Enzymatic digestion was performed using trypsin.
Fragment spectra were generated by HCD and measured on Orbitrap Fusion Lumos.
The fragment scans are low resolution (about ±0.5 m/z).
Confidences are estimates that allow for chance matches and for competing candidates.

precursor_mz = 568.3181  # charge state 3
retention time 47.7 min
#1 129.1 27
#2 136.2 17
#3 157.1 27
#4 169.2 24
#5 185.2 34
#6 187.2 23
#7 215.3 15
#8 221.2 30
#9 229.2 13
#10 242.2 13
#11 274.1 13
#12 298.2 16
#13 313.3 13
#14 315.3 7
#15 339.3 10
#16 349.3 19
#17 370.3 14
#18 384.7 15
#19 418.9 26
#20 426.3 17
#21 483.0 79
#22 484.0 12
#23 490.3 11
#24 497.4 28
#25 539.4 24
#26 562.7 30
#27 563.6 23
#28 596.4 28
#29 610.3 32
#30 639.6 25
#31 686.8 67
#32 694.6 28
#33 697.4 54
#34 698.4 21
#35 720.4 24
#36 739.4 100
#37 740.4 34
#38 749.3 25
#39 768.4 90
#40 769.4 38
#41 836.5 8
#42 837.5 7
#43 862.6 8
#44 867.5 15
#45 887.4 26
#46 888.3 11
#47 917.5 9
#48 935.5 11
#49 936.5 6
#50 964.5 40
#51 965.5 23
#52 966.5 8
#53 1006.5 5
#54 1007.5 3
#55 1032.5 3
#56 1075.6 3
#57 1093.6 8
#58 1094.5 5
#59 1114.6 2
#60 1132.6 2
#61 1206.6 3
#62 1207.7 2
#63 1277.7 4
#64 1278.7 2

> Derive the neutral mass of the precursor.
Neutral mass: 1701.932 Da; formula: (m/z − 1.00728) × 3.

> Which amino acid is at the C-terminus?
Lysine, K.

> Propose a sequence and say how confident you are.
SPLQAIEPVATSAYKK
Match probability: 98%
Not ruled out: none close

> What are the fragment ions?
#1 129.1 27 [y1-18]
#2 136.2 17 [immonium Y]
#3 157.1 27 [a2]
#4 169.2 24 [n/a]
#5 185.2 34 [b2]
#6 187.2 23 [n/a]
#7 215.3 15 [n/a]
#8 221.2 30 [n/a]
#9 229.2 13 [n/a]
#10 242.2 13 [n/a]
#11 274.1 13 [n/a]
#12 298.2 16 [b3]
#13 313.3 13 [n/a]
#14 315.3 7 [n/a]
#15 339.3 10 [n/a]
#16 349.3 19 [y6^2]
#17 370.3 14 [b7^2]
#18 384.7 15 [y7^2]
#19 418.9 26 [b8^2]
#20 426.3 17 [b4]
#21 483.0 79 [y9^2]
#22 484.0 12 [n/a]
#23 490.3 11 [n/a]
#24 497.4 28 [b5]
#25 539.4 24 [n/a]
#26 562.7 30 [prec-18^3]
#27 563.6 23 [n/a]
#28 596.4 28 [y5]
#29 610.3 32 [b6]
#30 639.6 25 [y12^2]
#31 686.8 67 [n/a]
#32 694.6 28 [y13-18^2]
#33 697.4 54 [y6]
#34 698.4 21 [y6 isotope]
#35 720.4 24 [n/a]
#36 739.4 100 [b7]
#37 740.4 34 [b7 isotope]
#38 749.3 25 [n/a]
#39 768.4 90 [y7]
#40 769.4 38 [y7 isotope]
#41 836.5 8 [b8]
#42 837.5 7 [n/a]
#43 862.6 8 [n/a]
#44 867.5 15 [y8]
#45 887.4 26 [n/a]
#46 888.3 11 [n/a]
#47 917.5 9 [b9-18]
#48 935.5 11 [b9]
#49 936.5 6 [b9 isotope]
#50 964.5 40 [y9]
#51 965.5 23 [y9 isotope]
#52 966.5 8 [n/a]
#53 1006.5 5 [b10]
#54 1007.5 3 [b10 isotope]
#55 1032.5 3 [n/a]
#56 1075.6 3 [y10-18]
#57 1093.6 8 [y10]
#58 1094.5 5 [y10 isotope]
#59 1114.6 2 [n/a]
#60 1132.6 2 [n/a]
#61 1206.6 3 [y11]
#62 1207.7 2 [y11 isotope]
#63 1277.7 4 [y12]
#64 1278.7 2 [y12 isotope]